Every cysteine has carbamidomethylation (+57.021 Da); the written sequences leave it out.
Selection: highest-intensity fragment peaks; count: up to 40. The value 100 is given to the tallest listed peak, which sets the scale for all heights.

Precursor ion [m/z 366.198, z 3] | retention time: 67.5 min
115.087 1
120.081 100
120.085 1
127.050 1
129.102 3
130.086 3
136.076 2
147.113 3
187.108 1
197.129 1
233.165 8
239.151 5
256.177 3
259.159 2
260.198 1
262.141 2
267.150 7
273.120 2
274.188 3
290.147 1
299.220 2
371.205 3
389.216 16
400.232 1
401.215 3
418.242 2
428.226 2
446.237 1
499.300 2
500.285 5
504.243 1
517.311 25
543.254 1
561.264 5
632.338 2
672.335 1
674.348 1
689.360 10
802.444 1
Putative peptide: FFIGDVRDK [confident, 99%]
Modified residues: none
Formula: C51H77N13O14
Intensity explained: 76%
Bonds covered: 7 of 8
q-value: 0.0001
From protein: UDP-N-acetylglucosamine 4,6-dehydratase (pseB, D5RFG3)
Protein's organism: Fusobacterium nucleatum
Residues whose order the peaks leave open: none
Peak assignments: imm F = 120.081, y1-H2O = 129.102, y1-NH3 = 130.086, y1 = 147.113, int(VR) = 256.177, y4^2+ = 259.159, y2 = 262.141, a2 = 267.150, int(DVR) = 371.205, y3-H2O = 400.232, y3-NH3 = 401.215, y3 = 418.242, int(GDVR) = 428.226, y4-H2O = 499.300, y4-NH3 = 500.285, y4 = 517.311, y5 = 632.338, y6-NH3 = 672.335, y6 = 689.360, y7 = 802.444

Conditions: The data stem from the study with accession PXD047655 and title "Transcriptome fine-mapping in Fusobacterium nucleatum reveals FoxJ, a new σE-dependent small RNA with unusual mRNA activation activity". Organism of origin: Fusobacterium nucleatum subsp. nucleatum ATCC 23726. Experimental condition: strain: ATCC 23726; material: cells; genome: NZ_CP028109.1. Enzymatic digestion was performed using trypsin. Data were collected with HCD fragmentation on Orbitrap Fusion.